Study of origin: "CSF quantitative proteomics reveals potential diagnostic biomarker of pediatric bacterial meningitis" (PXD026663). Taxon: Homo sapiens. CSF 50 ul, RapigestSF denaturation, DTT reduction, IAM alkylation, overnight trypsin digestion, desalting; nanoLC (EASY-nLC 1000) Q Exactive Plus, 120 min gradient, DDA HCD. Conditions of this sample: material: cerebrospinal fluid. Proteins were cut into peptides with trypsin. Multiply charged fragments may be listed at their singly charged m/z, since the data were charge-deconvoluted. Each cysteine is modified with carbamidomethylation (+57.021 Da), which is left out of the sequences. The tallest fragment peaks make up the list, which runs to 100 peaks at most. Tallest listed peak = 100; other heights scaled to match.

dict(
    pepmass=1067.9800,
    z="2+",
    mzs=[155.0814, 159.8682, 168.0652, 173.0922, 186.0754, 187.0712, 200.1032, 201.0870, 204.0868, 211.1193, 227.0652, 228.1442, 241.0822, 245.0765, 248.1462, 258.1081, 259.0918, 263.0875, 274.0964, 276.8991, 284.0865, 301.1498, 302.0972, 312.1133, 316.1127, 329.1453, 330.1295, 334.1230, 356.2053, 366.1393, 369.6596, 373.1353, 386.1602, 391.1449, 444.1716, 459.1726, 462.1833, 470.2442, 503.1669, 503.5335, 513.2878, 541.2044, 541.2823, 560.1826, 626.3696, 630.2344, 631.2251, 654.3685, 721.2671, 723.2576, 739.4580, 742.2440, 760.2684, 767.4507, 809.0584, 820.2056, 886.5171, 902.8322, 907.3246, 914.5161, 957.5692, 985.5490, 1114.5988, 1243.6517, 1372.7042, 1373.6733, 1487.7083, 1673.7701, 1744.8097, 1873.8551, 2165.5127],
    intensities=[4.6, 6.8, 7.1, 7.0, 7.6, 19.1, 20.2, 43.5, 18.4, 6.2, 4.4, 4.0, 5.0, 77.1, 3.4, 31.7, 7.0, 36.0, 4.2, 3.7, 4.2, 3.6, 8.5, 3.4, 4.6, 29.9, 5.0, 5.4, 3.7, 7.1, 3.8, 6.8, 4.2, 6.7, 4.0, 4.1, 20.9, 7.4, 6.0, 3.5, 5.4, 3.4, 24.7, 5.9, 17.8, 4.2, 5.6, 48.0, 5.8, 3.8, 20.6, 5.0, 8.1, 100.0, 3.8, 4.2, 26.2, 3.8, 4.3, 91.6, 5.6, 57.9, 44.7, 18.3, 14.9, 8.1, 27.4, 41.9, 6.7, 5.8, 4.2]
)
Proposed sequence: ARQNALLFAEEEDGEAGAED
Probability correct: 99%
Precursor error: +0.2 ppm; Matched intensity: 82%; Cleavages seen: 16 of 19; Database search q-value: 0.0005; Organism: Homo sapiens; Specificity: one end was not made by the enzyme; Order not fixed by the main ion series: A1-R2, G14-E15, E19-D20
Peak assignments: 263.0875: y2 +ED, 334.1230: y3 +A, 391.1449: y4 +G, 462.1833: y5 +A, 228.1442: b2 +AR, 356.2053: b3 +Q, 470.2442: b4 +N, 541.2823: b5 +A, 654.3685: b6 +L, 767.4507: b7 +L, 914.5161: b8 +F, 985.5490: b9 +A, 1114.5988: b10 +E, 1243.6517: b11 +E, 1372.7042: b12 +E, 1487.7083: b13 +D, 1673.7701: b15 +GE, 1744.8097: b16 +A, 245.0765: y2-H2O, 316.1127: y3-H2O, 373.1353: y4-H2O, 444.1716: y5-H2O, 630.2344: y7-H2O, 211.1193: b2-NH3, 513.2878: a5, 626.3696: a6, 739.4580: a7, 173.0922: int AE-CO, 187.0712: int GE, 200.1032: int AGA, 201.0870: int AE, 241.0822: int EE-H2O, 258.1081: int GEA, 259.0918: int EE, 284.0865: int EDG-H2O, 302.0972: int EDG, 329.1453: int EAGA, 330.1295: int AEE, 459.1726: int AEEE